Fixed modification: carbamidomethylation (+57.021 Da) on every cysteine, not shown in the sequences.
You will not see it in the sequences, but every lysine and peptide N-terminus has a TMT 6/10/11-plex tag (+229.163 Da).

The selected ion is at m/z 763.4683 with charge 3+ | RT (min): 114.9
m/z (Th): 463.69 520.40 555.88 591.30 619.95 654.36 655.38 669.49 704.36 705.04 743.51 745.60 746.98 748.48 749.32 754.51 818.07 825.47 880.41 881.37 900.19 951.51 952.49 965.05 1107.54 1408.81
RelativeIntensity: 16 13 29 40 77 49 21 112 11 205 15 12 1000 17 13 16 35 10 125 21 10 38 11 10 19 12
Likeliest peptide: KLPELAAGVAPEPPLATR [90%]
Formula: C99[13C]8H180N24[15N]2O28 | Monoisotopic mass: 2287.3669 Da | Precursor error: +7.0 ppm | Explained intensity: 41% | Bonds covered: 6 of 17 | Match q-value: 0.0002 | Protein match: Ras-interacting protein 1 (RASIP1, Q5U651) | Residues: 123-140 | Taxon: Homo sapiens | Precursor neutral mass: 2287.383 Da | Order taken from the database: K1-A6, P11-E12, P13-R18
Annotation:
* 705.04 = b10++
* 880.41 = y8
* 669.49 = b9++
* 619.95 = b8++
* 654.36 = y6
* 591.30 = b7++
* 951.51 = y9
* 818.07 = b12++
* 555.88 = b6++
* 655.38 = y6 isotope
* 881.37 = y8 isotope
* 1107.54 = y11
* 1408.81 = b10
* 952.49 = y9 isotope

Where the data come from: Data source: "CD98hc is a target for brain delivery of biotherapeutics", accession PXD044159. Organism of origin: Homo sapiens. Proteins were proteolysed with trypsin. Instrument used: Orbitrap Fusion. Fragmentation used: CID. Fragment masses are of low resolution, good to about 0.5 m/z.